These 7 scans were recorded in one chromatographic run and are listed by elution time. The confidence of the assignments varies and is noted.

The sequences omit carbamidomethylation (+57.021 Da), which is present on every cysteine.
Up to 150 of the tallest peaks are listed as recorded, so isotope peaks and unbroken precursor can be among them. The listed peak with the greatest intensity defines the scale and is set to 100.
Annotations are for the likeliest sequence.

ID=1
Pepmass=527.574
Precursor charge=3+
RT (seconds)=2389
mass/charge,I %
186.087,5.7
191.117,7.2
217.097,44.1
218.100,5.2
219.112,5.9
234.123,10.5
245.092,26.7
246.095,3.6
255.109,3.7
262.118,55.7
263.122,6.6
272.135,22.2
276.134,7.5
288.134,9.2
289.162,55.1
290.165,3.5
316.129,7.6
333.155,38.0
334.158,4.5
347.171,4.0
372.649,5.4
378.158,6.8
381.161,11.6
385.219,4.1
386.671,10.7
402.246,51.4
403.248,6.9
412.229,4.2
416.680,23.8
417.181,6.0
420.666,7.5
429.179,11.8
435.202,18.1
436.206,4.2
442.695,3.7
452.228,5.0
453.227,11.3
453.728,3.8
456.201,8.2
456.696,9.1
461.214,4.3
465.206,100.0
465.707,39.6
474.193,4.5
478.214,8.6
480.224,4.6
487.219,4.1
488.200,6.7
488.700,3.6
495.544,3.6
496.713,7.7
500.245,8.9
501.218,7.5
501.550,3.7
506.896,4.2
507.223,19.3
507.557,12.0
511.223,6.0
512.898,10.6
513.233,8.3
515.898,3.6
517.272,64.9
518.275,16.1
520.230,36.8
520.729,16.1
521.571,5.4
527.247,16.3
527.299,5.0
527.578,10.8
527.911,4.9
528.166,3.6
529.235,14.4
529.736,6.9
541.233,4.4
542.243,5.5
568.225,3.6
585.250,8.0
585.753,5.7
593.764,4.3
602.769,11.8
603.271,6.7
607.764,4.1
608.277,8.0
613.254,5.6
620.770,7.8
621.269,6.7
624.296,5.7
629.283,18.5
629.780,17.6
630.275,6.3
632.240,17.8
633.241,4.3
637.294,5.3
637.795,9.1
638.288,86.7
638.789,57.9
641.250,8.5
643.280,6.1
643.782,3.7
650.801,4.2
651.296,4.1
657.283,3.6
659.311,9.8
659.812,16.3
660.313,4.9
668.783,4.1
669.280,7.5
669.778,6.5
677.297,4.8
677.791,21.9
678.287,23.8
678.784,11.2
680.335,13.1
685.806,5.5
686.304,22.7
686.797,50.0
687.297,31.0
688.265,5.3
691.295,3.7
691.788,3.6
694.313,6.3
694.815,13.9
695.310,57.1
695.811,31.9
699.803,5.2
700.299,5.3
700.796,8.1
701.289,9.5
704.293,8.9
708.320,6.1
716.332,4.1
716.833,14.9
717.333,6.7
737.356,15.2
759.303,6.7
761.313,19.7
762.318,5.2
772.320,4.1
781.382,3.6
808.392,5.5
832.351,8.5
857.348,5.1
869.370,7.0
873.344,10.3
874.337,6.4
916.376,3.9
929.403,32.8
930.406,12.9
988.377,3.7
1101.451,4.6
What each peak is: 234.12 (a2), 245.09 (b2-NH3), 246.10 (b2-NH3 M+1), 262.12 (b2), 263.12 (b2 M+1), 272.14 (y2-NH3), 289.16 (y2), 290.17 (y2 M+1), 316.13 (b3-NH3), 333.16 (b3), 334.16 (b3 M+1), 347.17 (int AFQ), 385.22 (y3-NH3), 402.25 (y3), 403.25 (y3 M+1), 452.23 (a4), 461.21 (int NAFQ), 478.21 (y8-H2O^2+), 480.22 (b4), 487.22 (y8^2+), 521.57 (precursor-H2O^3+), 541.23 (y4), 542.24 (y9-H2O^2+), 608.28 (b5), 704.29 (y5), 708.32 (y12-H2O^2+)
Proposed peptides:
- FNAFQPATYDLNR, carrying an aluminium ion in place of three protons (+23.958 Da) at an undetermined site	90%

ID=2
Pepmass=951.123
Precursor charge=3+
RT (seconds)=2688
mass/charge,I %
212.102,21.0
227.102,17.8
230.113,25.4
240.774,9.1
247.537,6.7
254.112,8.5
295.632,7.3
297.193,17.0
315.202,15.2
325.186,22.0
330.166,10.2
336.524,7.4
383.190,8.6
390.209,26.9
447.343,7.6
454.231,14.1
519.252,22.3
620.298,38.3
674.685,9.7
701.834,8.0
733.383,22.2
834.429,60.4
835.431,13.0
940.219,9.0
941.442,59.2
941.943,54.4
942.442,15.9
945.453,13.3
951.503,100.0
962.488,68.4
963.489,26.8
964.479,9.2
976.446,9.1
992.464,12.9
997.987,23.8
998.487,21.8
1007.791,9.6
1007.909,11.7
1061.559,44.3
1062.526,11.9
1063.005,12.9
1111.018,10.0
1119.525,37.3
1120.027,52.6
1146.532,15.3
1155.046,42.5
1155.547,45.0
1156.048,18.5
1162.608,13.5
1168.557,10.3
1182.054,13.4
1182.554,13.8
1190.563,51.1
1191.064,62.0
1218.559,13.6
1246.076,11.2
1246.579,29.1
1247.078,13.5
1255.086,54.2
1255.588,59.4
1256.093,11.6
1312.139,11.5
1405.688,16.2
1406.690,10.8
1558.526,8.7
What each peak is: 212.10 (b3-H2O), 230.11 (b3), 325.19 (b4-H2O), 330.17 (int SIE), 390.21 (y3), 454.23 (b5-H2O), 519.25 (y4), 620.30 (y5), 733.38 (y6), 834.43 (y7), 835.43 (y7 M+1), 941.44 (y16^2+), 941.94 (y16^2+ M+1), 942.44 (y16^2+ M+2), 945.45 (precursor-NH3^3+), 962.49 (y8), 963.49 (y8 M+1), 997.99 (y17^2+), 998.49 (y17^2+ M+1), 1061.56 (y9), 1111.02 (y19-NH3^2+), 1119.53 (y19^2+), 1120.03 (y19^2+ M+1), 1146.53 (y20-NH3^2+), 1155.05 (y20^2+), 1155.55 (y20^2+ M+1), 1156.05 (y20^2+ M+2), 1162.61 (y10), 1182.05 (y21-NH3^2+), 1182.55 (y21-NH3^2+ M+1), 1190.56 (y21^2+), 1191.06 (y21^2+ M+1), 1218.56 (b12), 1246.08 (y22-H2O^2+), 1246.58 (y22-NH3^2+), 1247.08 (y22-NH3^2+ M+1), 1255.09 (y22^2+), 1255.59 (y22^2+ M+1), 1256.09 (y22^2+ M+2), 1405.69 (y12), 1406.69 (y12 M+1)
Proposed peptides:
- AASIEAANELPEIDENTVQTLTESQR with a sodium ion in place of a proton (+21.982 Da); the site is not settled	90%

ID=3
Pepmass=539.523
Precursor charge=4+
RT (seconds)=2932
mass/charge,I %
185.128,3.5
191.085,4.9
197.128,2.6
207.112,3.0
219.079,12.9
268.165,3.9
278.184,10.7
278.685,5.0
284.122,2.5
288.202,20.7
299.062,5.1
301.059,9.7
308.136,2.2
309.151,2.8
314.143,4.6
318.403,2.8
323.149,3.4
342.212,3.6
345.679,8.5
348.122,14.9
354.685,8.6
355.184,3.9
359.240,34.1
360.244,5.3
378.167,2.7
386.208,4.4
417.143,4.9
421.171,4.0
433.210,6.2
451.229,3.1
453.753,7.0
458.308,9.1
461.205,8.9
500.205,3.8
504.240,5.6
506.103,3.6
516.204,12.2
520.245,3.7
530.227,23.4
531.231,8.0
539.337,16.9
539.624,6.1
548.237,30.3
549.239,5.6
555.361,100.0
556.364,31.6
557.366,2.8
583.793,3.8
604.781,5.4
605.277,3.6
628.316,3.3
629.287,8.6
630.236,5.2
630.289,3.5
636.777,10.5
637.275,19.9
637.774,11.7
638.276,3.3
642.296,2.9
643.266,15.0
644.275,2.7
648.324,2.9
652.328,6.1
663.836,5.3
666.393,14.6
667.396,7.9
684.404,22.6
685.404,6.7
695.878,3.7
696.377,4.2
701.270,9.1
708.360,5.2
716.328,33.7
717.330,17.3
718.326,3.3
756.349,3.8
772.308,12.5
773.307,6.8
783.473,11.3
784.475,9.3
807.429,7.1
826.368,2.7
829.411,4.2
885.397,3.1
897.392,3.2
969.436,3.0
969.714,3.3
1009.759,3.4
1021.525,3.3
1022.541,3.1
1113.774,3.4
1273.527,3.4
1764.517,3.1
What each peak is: 185.13 (int AL), 191.09 (a2), 197.13 (int PV), 219.08 (b2), 268.17 (int PVA), 278.18 (y5^2+), 278.69 (y5^2+ M+1), 284.12 (b3-CH4SO), 288.20 (y2), 342.21 (y3-NH3), 345.68 (y6-H2O^2+), 348.12 (b3), 354.69 (y6^2+), 355.18 (y6^2+ M+1), 359.24 (y3), 360.24 (y3 M+1), 378.17 (int YDV), 421.17 (int AAYD), 433.21 (a4), 453.75 (y8^2+), 458.31 (y4), 461.21 (b4), 520.25 (a5), 530.23 (b5-H2O), 531.23 (b5-H2O M+1), 548.24 (b5), 549.24 (b5 M+1), 555.36 (y5), 556.36 (y5 M+1), 557.37 (y5 M+2), 583.79 (y10-H2O^2+), 628.32 (y11^2+), 652.33 (b7-CH4SO), 663.84 (y12^2+), 708.36 (y6), 716.33 (b7), 717.33 (b7 M+1), 718.33 (b7 M+2), 807.43 (y7), 829.41 (b8), 1021.53 (y9)
Proposed peptides:
- M[+15.9949]AEISPALAAYDVVEPVALR, carrying an aluminium ion in place of three protons (+23.958 Da) at an undetermined site	90%

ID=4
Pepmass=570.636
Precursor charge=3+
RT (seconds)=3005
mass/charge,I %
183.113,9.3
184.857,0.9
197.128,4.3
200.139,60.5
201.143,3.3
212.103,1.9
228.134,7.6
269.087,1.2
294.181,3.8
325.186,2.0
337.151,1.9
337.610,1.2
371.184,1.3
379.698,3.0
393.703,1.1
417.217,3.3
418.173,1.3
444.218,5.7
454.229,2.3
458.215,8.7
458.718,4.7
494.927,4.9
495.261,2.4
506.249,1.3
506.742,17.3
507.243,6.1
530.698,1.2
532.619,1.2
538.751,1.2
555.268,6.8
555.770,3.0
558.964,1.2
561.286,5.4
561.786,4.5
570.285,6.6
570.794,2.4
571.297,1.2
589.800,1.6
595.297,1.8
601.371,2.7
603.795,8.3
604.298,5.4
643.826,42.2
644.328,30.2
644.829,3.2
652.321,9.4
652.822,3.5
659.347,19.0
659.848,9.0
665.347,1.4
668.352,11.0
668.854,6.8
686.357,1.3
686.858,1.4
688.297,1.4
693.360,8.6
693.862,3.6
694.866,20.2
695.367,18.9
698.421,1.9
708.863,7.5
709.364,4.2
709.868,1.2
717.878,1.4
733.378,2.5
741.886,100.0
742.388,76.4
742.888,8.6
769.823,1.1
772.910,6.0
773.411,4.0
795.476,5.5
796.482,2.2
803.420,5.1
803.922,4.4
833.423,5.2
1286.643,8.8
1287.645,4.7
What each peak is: 197.13 (int PV), 200.14 (a2), 201.14 (a2 M+1), 212.10 (int PN), 228.13 (b2), 294.18 (y2), 325.19 (b3), 494.93 (y13^3+), 495.26 (y13^3+ M+1), 532.62 (y14^3+), 595.30 (y10^2+), 601.37 (y5), 643.83 (y11^2+), 644.33 (y11^2+ M+1), 644.83 (y11^2+ M+2), 688.30 (int PVPNLE[+37.9469]), 693.36 (y12^2+), 693.86 (y12^2+ M+1), 698.42 (y6), 733.38 (y13-NH3^2+), 741.89 (y13^2+), 742.39 (y13^2+ M+1), 742.89 (y13^2+ M+2), 772.91 (b14^2+), 773.41 (b14^2+ M+1), 795.48 (y7), 796.48 (y7 M+1), 1286.64 (y11), 1287.65 (y11 M+1)
Proposed peptides:
- NLPVPNLEPPPPLKF with a calcium ion in place of two protons (+37.947 Da); the site is not settled	90%

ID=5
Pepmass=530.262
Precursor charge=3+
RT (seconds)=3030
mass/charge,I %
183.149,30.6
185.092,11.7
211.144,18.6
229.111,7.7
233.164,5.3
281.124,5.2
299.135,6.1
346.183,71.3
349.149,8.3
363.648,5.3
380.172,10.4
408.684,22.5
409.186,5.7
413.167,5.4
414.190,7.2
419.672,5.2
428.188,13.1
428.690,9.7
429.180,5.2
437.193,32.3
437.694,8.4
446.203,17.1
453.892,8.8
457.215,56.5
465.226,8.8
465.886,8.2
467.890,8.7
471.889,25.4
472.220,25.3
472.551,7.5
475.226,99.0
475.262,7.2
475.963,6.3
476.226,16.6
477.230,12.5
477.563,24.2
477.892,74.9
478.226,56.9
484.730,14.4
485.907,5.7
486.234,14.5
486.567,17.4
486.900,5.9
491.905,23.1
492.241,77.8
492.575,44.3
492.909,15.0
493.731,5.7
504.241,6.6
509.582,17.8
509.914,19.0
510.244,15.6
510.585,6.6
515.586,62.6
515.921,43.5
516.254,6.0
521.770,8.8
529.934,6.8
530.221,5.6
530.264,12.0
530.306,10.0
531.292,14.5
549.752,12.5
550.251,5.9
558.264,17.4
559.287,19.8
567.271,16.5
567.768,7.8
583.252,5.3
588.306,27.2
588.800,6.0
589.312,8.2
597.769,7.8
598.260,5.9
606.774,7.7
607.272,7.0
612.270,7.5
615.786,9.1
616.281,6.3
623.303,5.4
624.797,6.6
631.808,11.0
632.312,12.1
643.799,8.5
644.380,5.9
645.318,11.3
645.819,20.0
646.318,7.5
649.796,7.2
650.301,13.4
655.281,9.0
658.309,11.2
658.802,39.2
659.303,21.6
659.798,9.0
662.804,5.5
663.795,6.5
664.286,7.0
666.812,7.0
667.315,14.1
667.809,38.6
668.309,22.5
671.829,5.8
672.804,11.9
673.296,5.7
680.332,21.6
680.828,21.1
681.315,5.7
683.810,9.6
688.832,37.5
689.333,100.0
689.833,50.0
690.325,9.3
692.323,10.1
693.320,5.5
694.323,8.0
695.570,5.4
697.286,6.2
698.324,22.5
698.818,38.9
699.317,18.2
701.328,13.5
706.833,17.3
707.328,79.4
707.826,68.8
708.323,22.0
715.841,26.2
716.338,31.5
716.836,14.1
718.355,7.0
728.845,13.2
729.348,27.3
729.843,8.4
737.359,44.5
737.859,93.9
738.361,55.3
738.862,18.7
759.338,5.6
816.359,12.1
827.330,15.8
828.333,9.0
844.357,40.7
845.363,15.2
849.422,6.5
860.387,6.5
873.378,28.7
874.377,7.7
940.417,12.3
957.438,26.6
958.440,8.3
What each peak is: 183.15 (a2), 211.14 (b2), 346.18 (y3), 380.17 (y6^2+), 408.68 (y7^2+), 409.19 (y7^2+ M+1), 530.26 (precursor^3+), 531.29 (a5), 559.29 (b5), 612.27 (y5), 681.32 (y12-NH3^2+), 729.35 (y13-H2O^2+), 729.84 (y13-H2O^2+ M+1), 759.34 (y6), 816.36 (y7)
Proposed peptides:
- LPSNFITGFLEGRN with an aluminium ion in place of three protons (+23.958 Da) (unlocalised)	40%

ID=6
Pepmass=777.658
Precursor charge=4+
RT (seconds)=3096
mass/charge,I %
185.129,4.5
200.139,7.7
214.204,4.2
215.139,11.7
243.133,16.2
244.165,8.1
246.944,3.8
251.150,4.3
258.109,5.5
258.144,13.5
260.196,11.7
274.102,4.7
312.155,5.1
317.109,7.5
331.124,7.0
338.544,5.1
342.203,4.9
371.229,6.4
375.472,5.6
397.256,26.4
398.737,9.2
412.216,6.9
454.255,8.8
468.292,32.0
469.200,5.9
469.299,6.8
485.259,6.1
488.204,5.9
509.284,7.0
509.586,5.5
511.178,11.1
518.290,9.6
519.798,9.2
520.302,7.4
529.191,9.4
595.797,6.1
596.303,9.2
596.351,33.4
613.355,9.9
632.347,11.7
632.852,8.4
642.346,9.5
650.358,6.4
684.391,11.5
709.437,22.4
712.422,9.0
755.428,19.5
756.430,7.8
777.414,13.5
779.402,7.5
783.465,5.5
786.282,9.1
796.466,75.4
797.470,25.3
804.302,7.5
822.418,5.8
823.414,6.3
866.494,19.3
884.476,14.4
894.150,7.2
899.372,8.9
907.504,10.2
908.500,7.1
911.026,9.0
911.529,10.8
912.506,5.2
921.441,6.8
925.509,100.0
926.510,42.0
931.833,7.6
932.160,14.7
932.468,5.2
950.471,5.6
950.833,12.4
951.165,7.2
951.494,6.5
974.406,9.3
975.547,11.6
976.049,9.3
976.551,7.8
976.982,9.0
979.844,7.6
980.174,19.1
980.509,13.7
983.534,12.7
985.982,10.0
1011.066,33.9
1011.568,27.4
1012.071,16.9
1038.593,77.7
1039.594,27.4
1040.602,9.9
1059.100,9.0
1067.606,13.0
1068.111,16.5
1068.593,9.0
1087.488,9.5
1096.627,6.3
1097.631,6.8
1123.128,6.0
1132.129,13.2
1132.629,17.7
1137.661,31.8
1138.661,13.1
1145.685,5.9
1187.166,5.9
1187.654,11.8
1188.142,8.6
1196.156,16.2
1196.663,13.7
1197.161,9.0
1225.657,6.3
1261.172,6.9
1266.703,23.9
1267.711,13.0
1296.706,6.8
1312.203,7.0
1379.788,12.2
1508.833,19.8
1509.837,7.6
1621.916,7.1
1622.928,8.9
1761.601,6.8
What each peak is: 185.13 (int IA), 200.14 (int AK), 215.14 (int EI-CO), 243.13 (int EI), 251.15 (int HL), 258.11 (int EQ), 258.14 (b3), 260.20 (y2), 274.10 (int N[+0.9840]GT), 317.11 (int SGN[+0.9840]G), 331.12 (int ASGN[+0.9840]), 342.20 (int LEV), 371.23 (int KIE), 397.26 (y3), 398.74 (y7^2+), 454.26 (y8-H2O^2+), 468.29 (y4), 469.20 (b6-H2O), 469.30 (y4 M+1), 485.26 (int IELE), 519.80 (y9^2+), 520.30 (y9^2+ M+1), 596.35 (y5), 709.44 (y6), 796.47 (y7), 797.47 (y7 M+1), 907.50 (y8-H2O), 908.50 (y8-H2O M+1), 911.03 (y16^2+), 911.53 (y16^2+ M+1), 925.51 (y8), 926.51 (y8 M+1), 950.83 (y26^3+), 951.17 (y26^3+ M+1), 951.49 (y26^3+ M+2), 974.41 (b10), 975.55 (y17^2+), 976.05 (y17^2+ M+1), 976.55 (y17^2+ M+2), 976.98 (b19-H2O^2+), 979.84 (y27^3+), 980.17 (y27^3+ M+1), 980.51 (y27^3+ M+2), 985.98 (b19^2+), 1011.07 (y18^2+), 1011.57 (y18^2+ M+1), 1012.07 (y18^2+ M+2), 1038.59 (y9), 1039.59 (y9 M+1), 1040.60 (y9 M+2), 1059.10 (y19-NH3^2+), 1067.61 (y19^2+), 1068.11 (y19^2+ M+1), 1087.49 (b11), 1123.13 (y20-H2O^2+), 1132.13 (y20^2+), 1132.63 (y20^2+ M+1), 1137.66 (y10), 1138.66 (y10 M+1), 1187.65 (y21-NH3^2+), 1196.16 (y21^2+), 1196.66 (y21^2+ M+1), 1197.16 (y21^2+ M+2), 1266.70 (y11), 1267.71 (y11 M+1), 1379.79 (y12), 1508.83 (y13), 1509.84 (y13 M+1), 1621.92 (y14), 1622.93 (y14 M+1)
Proposed peptides:
- VASGN[+0.9840]GTEQEIAEAKIELEVLESLQAHLK	80%

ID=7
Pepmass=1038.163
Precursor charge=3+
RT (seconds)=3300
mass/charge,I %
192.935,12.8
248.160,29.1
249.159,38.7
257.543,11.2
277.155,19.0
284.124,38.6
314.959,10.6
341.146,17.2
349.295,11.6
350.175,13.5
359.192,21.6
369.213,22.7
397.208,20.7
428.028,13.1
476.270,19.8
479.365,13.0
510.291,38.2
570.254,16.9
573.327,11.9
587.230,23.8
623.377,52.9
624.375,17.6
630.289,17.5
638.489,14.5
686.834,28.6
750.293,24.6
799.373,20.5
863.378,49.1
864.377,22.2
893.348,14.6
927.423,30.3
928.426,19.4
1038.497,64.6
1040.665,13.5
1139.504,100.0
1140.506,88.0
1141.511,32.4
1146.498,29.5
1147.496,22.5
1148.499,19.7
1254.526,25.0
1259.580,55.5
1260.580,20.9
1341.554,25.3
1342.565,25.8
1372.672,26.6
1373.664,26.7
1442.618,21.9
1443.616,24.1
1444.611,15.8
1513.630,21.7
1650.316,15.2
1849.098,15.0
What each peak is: 248.16 (y2), 249.16 (a2), 277.16 (b2), 284.12 (int PAD), 341.15 (int PDGA), 359.19 (y3-H2O), 397.21 (int LPAD), 476.27 (y4), 510.29 (int PADII), 570.25 (y10^2+), 623.38 (int PADIII), 624.38 (int PADIII M+1), 750.29 (b6), 799.37 (y6), 863.38 (b7), 864.38 (b7 M+1), 927.42 (y8), 928.43 (y8 M+1), 1139.50 (y10), 1140.51 (y10 M+1), 1141.51 (y10 M+2), 1146.50 (b10), 1147.50 (b10 M+1), 1148.50 (b10 M+2), 1254.53 (y11), 1259.58 (b11), 1260.58 (b11 M+1), 1341.55 (y12), 1342.57 (y12 M+1), 1372.67 (b12), 1373.66 (b12 M+1), 1442.62 (y13), 1443.62 (y13 M+1), 1444.61 (y13 M+2), 1513.63 (y14)
Proposed peptides:
- IYNDDELPADIIILATSDPDGACYVETK selected as M+1	99%
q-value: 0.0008

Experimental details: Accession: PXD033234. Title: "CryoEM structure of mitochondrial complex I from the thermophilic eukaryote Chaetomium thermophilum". Taxonomy: Thermochaetoides thermophila. Sample conditions: material: purified mitochondrial complex I. Protease for the digest: trypsin. Which instrument and fragmentation? Orbitrap Fusion Lumos and HCD.